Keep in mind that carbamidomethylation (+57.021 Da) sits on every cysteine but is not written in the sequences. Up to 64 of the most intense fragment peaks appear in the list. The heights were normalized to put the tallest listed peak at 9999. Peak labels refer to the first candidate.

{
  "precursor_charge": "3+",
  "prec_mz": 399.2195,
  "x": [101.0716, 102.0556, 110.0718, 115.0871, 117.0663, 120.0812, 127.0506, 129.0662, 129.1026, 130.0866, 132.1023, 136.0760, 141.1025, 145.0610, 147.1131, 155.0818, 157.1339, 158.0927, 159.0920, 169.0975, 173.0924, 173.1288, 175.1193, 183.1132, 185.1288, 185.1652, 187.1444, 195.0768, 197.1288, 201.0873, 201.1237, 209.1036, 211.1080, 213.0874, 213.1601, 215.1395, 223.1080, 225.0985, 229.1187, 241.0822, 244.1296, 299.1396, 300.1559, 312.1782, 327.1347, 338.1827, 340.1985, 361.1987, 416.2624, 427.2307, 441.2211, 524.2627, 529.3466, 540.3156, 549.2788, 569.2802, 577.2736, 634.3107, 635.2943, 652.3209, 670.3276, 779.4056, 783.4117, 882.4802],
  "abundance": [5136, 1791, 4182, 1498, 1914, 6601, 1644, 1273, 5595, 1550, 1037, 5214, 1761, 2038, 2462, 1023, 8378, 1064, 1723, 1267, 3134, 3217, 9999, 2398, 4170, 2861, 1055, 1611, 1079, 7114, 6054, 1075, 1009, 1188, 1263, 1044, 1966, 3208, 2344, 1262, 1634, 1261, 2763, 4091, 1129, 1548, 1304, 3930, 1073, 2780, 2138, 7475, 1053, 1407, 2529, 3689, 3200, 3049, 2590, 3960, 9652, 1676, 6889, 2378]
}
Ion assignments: {"175.1193": "y1+ +R", "312.1782": "y2+ +H", "441.2211": "y3+ +E", "569.2802": "y4+ +Q", "670.3276": "y5+ +T", "783.4117": "y6+ +L", "882.4802": "y7+ +V", "185.1288": "b2+ +LA", "158.0927": "y1-NH3+", "652.3209": "y5-H2O+", "157.1339": "a2+", "300.1559": "int AEV", "101.0716": "immonium Q", "102.0556": "immonium E", "110.0718": "immonium H"}
ID: LAEVLTQEHR - firm
Modified residues: none
Molecular formula: C51H86N16O17
Precursor mass error: +0.8 ppm
Intensity explained: 38%
Bonds covered: 8 of 9
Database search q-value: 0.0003
Protein match: Nucleolar protein 6 (Nol6, Q8R5K4)
Organism: Mus musculus
Order not fixed by the main ion series: L1-A2

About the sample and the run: The biological material was derived from Mus musculus. The proteins underwent trypsin digestion. What were the spectra measured on? Q Exactive HF. Multiply charged fragments may be listed at their singly charged m/z, since the data were charge-deconvoluted.